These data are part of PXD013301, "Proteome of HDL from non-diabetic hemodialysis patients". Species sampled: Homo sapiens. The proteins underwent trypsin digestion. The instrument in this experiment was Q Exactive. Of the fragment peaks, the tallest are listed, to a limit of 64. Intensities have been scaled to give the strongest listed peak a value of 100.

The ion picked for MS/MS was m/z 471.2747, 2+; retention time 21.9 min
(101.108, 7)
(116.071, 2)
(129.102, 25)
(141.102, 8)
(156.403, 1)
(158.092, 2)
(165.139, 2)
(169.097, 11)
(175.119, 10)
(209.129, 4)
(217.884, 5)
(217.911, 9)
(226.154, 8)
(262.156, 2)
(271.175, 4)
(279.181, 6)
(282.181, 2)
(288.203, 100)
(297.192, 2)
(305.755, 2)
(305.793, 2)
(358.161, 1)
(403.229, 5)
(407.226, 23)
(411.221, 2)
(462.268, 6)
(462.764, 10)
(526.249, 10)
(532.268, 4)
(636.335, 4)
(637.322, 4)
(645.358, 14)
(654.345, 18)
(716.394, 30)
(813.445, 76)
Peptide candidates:
1) KPALEDLR (confident, 99%)
Modified residues: none
Theoretical neutral mass: 940.5342 Da
Mass error: +0.7 ppm
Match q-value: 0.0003
Protein: Apolipoprotein A-I (APOA1, P02647)
Protein positions: 232-239
Measured neutral mass: 940.535 Da
Specificity: one end was not made by the enzyme
Stretches of unproven order: none
Peak identities:
mz,ion
101.11,a1
141.10,internal PA-CO
158.09,y1-NH3
169.10,internal PA
175.12,y1
209.13,b2-NH3
226.15,b2
271.18,y2-NH3
279.18,b3-H2O
282.18,internal PAL
288.20,y2
297.19,b3
358.16,internal LED
403.23,y3
407.23,y7++
411.22,internal PALE
462.27,p-H2O++
462.76,p-NH3++
526.25,internal PALED
532.27,y4
636.34,b6-H2O
637.32,b6-NH3
645.36,y5
654.35,b6
716.39,y6
813.45,y7